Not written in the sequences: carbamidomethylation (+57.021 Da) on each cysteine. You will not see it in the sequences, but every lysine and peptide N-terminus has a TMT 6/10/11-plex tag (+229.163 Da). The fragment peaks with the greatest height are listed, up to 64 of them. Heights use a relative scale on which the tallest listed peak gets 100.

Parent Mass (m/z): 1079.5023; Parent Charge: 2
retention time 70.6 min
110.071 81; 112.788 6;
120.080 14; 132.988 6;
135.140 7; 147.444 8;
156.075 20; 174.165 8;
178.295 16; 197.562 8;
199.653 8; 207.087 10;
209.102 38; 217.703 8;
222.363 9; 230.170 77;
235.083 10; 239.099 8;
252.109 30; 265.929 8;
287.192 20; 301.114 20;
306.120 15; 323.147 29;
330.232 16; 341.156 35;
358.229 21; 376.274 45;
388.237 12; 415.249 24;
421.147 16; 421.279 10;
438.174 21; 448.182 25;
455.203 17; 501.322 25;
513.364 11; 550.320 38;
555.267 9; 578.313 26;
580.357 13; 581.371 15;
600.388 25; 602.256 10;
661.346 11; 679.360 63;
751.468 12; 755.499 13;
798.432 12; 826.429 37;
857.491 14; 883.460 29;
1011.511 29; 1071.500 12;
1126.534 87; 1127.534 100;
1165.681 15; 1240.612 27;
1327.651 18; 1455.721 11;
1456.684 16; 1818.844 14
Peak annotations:
  110.071 H immonium
  120.080 F immonium
  230.170 whole tag
  287.192 b1+
  301.114 int(GQD)
  323.147 y3-H2O+
  330.232 a2+
  341.156 y3+
  358.229 b2+
  415.249 b3+
  438.174 y4-NH3+
  448.182 int(FGQD)
  455.203 y4+
  550.320 a4+
  578.313 b4+
  661.346 b5-H2O+
  679.360 b5+
  798.432 a6+
  826.429 b6+
  883.460 b7+
  1011.511 b8+
  1126.534 b9+
  1127.534 b9+ 13C
Top candidate: GAGYTFGQDISETFNHAN (0.99)
Modifications: only the fixed ones
Elemental formula: C92[13C]4H137N24[15N]O32
Calculated monoisotopic mass: 2156.9966 Da
Mass error: -3.0 ppm
Backbone bonds with an ion: 11 of 17
Specificity: one end was not made by the enzyme
Stretches of unproven order: I10-F14, H16-N18

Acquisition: The study covers Homo sapiens and Mus musculus. Conditions of this sample: method: TMT isobaric labelling, high pH reversed-phase fractionation, nanoLC-MS/MS DDA; fraction: fraction 10. enzyme=trypsin. For these spectra the fragmentation method was HCD.